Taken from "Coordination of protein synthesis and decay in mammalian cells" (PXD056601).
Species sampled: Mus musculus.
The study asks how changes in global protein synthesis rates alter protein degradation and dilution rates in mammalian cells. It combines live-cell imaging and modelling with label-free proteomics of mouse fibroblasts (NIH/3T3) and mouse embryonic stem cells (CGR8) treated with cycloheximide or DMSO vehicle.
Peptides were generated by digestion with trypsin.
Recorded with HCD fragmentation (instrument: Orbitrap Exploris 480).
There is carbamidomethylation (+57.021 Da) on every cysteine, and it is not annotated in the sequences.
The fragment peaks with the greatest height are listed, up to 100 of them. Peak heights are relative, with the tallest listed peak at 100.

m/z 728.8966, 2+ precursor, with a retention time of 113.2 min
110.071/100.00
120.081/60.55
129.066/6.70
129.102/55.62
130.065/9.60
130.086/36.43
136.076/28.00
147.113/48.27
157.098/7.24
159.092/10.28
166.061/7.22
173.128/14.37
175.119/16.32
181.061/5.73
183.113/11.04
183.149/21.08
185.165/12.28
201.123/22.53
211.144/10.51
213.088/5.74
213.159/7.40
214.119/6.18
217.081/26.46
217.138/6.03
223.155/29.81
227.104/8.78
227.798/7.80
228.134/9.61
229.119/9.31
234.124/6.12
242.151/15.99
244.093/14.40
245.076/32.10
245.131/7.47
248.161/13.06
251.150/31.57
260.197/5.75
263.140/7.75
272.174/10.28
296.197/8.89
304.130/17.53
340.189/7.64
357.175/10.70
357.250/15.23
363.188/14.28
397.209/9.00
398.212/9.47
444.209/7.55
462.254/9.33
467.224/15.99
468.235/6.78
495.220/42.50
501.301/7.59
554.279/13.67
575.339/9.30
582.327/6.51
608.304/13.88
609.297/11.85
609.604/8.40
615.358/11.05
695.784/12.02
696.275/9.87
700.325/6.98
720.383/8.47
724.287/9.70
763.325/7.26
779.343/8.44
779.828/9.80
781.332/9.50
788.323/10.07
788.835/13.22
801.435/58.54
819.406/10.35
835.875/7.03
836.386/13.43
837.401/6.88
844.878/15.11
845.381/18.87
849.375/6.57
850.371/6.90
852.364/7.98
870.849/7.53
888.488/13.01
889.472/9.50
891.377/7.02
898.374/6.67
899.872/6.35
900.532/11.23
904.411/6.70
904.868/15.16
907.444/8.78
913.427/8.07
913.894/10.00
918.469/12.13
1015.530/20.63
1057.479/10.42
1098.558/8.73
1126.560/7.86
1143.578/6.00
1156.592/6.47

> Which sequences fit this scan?
LSLQDVPELVDTK
Est. probability: 0.99
Competing matches: n/a

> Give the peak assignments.
y1-H2O at 129.102, y1-NH3 at 130.086, y1 at 147.113, a2 at 173.128, b2-H2O at 183.113, b2 at 201.123, y2 at 248.161, b3-H2O at 296.197, int(PEL) at 340.189, int(LQD) at 357.175, y3 at 363.188, int(SLQD) at 444.209, y4 at 462.254, int(PELVD) at 554.279, y5 at 575.339, precursor-NH3 2+ at 720.383, y7 at 801.435, y9 at 1015.530, y10-NH3 at 1126.560

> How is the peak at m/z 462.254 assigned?
At m/z 462.254: y4, corresponding to the last 4 residues (VDTK), charge 1+.

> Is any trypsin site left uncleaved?
It has none.

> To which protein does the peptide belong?
Refilin-B (Rflnb, Q5SVD0), residues 5 to 17.